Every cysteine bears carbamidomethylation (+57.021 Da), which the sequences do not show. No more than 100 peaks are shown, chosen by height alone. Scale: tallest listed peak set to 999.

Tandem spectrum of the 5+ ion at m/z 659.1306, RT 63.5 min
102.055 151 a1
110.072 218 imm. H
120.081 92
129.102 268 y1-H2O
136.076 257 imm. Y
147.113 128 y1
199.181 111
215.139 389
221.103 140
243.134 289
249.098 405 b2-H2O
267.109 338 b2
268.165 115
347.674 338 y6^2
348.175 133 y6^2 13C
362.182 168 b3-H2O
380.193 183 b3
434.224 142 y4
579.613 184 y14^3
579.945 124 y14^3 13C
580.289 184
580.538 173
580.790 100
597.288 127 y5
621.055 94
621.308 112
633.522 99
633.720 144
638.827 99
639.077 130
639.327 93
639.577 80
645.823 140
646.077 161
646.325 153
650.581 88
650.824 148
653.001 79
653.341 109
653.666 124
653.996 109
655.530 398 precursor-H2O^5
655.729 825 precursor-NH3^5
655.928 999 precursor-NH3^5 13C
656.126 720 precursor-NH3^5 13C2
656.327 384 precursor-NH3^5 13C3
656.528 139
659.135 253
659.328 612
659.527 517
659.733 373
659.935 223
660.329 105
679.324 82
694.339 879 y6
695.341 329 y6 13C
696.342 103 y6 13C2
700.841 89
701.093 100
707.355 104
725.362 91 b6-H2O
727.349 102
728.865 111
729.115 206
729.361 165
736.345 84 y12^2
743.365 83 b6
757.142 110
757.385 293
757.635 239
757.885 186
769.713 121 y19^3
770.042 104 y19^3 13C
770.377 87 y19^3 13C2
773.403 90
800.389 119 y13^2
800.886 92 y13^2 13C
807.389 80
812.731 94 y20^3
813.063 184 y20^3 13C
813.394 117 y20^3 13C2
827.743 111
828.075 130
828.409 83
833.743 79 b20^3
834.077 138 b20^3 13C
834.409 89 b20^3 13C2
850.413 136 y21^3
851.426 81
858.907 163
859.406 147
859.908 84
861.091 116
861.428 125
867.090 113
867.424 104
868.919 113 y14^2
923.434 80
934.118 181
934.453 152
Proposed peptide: EHLLSYLEKEALEHKDREDYVPYTGEK - confident
Mods: none
Theoretical neutral mass: 3290.6095 Da
Backbone bonds with an ion: 13 of 26
Source protein: Tropomodulin-3 (TMOD3, Q9NYL9)
Protein positions: 67-93
Species: Homo sapiens

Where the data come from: The sample was prepared from Homo sapiens. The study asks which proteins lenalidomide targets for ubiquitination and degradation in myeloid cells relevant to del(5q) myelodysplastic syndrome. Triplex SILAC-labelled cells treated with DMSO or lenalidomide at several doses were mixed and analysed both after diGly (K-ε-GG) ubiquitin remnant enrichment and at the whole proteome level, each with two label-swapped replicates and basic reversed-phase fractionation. Enzyme: trypsin. Which fragmentation method? HCD.